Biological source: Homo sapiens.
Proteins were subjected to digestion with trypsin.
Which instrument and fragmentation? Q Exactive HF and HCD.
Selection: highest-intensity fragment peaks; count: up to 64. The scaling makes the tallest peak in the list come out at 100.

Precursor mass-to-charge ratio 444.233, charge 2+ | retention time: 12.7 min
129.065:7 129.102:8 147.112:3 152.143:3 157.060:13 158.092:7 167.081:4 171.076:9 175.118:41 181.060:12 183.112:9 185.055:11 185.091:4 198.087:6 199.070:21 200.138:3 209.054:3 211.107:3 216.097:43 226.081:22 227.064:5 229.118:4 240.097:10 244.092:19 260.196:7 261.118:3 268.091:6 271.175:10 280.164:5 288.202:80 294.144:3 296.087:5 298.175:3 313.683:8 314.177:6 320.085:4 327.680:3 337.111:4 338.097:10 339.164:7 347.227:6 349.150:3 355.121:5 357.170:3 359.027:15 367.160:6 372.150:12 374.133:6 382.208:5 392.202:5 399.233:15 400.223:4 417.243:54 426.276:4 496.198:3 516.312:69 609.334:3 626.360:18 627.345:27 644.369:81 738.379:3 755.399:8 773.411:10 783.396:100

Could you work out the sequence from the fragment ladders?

Neutral precursor mass: 886.451 Da, from m/z 444.233 at charge 2+.

The y-ion series, read from the C-terminus, with a start of 19.018 (water plus a proton):
y1 175.118: +156.100 = R
y2 288.202: +113.084 = L/I
y3 417.243: +129.041 = E
y4 516.312: +99.069 = V
y5 644.369: +128.057 = Q
y6 773.411: +129.042 = E
Mass difference, last y ion to MH+: 114.05 = N

From the N-terminus, the b series, with one proton (1.007) as its origin:
b2 244.092: +243.085 = a gap, perhaps D + Q, or E + N, or G + W
b3 372.150: +128.058 = Q

Spectrum assigned to NEQVEIR (calc. 886.451 Da). The ladders do not distinguish L from I.

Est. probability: 99%
Explained peaks: 644.369 [y5], 288.202 [y2], 516.312 [y4], 417.243 [y3], 216.097 [a2], 175.118 [y1], 627.345 [y5-NH3], 226.081 [b2-H2O], 244.092 [b2], 626.360 [y5-H2O], 399.233 [y3-H2O], 372.150 [b3], 773.411 [y6], 271.175 [y2-NH3], 313.683 [y5-H2O²⁺], 755.399 [y6-H2O], 158.092 [y1-NH3], 314.177 [y5-NH3²⁺], 227.064 [b2-NH3], 355.121 [b3-NH3], 229.118 [VE internal], 211.107 [VE-H2O internal]